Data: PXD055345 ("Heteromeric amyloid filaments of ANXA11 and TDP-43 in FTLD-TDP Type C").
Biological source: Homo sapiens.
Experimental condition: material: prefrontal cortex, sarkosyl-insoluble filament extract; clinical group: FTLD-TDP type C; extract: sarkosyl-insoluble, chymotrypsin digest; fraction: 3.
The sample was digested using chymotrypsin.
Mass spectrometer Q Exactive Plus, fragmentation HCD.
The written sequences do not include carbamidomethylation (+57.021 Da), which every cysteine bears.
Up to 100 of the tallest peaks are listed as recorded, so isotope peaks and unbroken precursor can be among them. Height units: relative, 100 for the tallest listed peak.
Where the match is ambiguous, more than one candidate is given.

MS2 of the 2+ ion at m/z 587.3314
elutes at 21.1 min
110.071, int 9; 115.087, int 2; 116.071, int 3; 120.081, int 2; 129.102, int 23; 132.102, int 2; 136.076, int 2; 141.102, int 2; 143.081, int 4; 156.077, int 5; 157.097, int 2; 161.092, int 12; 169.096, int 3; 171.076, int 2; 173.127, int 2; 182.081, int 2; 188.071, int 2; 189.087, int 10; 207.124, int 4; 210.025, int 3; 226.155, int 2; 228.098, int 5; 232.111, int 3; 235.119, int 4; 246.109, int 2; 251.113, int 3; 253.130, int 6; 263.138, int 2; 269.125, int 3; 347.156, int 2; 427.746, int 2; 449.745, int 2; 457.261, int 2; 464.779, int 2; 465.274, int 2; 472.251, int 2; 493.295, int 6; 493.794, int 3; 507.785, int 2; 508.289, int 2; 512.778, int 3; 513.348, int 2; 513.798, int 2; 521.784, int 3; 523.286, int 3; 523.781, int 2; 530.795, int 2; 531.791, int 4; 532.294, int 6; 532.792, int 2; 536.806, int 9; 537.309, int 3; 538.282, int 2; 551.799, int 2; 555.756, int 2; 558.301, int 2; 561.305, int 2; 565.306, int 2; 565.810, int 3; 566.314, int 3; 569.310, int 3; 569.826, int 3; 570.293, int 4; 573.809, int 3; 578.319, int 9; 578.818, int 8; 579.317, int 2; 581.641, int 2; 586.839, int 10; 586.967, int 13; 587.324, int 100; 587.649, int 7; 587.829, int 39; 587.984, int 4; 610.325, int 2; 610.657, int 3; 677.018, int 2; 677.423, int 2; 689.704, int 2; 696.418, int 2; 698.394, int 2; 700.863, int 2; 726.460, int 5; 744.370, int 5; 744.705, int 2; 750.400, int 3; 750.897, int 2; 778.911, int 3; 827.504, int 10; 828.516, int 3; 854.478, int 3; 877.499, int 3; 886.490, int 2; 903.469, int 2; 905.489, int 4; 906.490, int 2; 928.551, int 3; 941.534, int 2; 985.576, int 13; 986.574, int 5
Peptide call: TSGTTGRPKGVL, almost certain, 99%
Modifications: none; Elemental formula: C49H88N16O17; Error: -2.6 ppm; Explained intensity: 24%; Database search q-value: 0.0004; Protein match: Malonate--CoA ligase ACSF3, mitochondrial (ACSF3, Q4G176); Precursor neutral mass: 1172.648 Da
Peaks accounted for: 132.10 -> y1; 726.46 -> y7; 827.50 -> y8; 928.55 -> y9; 464.78 -> y9++; 985.58 -> y10; 493.30 -> y10++; 536.81 -> y11++; 189.09 -> b2; 246.11 -> b3; 347.16 -> b4; 472.25 -> b10++; 521.78 -> b11++; 171.08 -> b2-H2O; 228.10 -> b3-H2O; 512.78 -> b11-H2O++; 161.09 -> a2; 578.32 -> precursor-H2O++; 493.79 -> y10++ iso1; 537.31 -> y11++ iso1; 578.82 -> precursor-H2O++ iso1; 579.32 -> precursor-H2O++ iso2; 986.57 -> y10 iso1